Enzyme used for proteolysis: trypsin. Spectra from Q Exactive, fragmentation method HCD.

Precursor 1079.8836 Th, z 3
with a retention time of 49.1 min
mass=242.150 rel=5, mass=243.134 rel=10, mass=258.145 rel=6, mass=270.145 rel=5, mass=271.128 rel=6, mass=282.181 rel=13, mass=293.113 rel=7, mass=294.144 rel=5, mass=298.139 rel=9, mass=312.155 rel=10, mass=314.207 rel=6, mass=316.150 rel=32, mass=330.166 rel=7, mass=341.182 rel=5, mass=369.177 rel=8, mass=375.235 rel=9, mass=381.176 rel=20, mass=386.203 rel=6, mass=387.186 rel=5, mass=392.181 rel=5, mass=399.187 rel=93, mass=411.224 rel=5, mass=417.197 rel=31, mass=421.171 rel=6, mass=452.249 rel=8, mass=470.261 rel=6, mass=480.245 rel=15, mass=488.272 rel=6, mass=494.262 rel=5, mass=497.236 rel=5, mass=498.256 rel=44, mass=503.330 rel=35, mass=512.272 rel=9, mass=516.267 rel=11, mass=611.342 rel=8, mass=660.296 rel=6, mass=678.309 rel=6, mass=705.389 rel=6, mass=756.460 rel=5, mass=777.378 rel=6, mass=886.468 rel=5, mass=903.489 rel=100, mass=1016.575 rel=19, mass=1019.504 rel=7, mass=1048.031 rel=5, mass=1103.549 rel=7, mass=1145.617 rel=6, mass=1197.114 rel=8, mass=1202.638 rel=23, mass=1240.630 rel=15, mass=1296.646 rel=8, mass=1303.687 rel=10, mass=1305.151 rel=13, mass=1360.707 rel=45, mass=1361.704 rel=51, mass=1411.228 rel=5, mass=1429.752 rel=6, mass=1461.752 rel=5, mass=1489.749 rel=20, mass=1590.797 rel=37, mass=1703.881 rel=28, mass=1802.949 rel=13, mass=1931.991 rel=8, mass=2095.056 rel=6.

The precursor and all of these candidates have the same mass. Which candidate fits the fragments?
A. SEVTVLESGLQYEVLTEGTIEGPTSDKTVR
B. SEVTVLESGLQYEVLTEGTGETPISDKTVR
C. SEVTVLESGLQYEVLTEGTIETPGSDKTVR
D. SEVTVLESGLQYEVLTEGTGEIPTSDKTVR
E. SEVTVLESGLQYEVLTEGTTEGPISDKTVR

Candidate D, SEVTVLESGLQYEVLTEGTGEIPTSDKTVR.

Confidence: confident, 99%
Annotation:
903.49: y8+
399.19: b4-H2O+
1361.70: y25++
1360.71: y13+
498.26: b5-H2O+
1590.80: y15+
503.33: y4+
316.15: b3+
417.20: b4+
1703.88: y16+
1202.64: y11+
1489.75: y14+
1016.58: y9+
1240.63: y23++
1305.15: y24++
1802.95: y17+
516.27: b5+
312.16: internal EVT-H2O
1303.69: y12+
243.13: internal LE
298.14: b3-H2O+
375.24: y3+
452.25: y8++
1197.11: y22++
611.34: b6-H2O+
1931.99: y18+
1296.65: y24-NH3++
330.17: internal EVT
293.11: internal YE
1103.55: y20-NH3++
421.17: internal QYE
2095.06: y19+
258.15: internal SGL
488.27: a5+
705.39: y6+
386.20: internal SGLQ
1145.62: y10+
314.21: internal TVL
1048.03: y19++
1461.75: y27++
1411.23: y26++
387.19: internal LESG
392.18: internal YEV
886.47: y8-NH3+
242.15: internal LQ